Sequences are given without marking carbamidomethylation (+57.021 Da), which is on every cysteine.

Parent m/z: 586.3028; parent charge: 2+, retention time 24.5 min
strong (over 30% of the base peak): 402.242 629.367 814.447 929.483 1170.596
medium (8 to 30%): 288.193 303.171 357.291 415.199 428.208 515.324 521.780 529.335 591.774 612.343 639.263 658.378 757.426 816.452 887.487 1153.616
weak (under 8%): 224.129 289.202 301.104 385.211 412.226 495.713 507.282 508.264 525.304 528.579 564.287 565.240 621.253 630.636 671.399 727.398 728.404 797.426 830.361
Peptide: ELDGQNINLR
P(correct): 0.99
Mods: none | Calculated monoisotopic mass: 1170.5993 Da | Precursor error: -7.0 ppm | Share of listed intensity explained: 46% | Order not fixed by the main ion series: L2-D3, N8-R10
Annotation:
385.211: y3-NH3
402.242: y3
515.324: y4
521.780: y9++
612.343: y5-NH3
629.367: y5
639.263: b6-H2O
757.426: y6
797.426: y7-NH3
814.447: y7

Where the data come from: Protein cleavage by trypsin.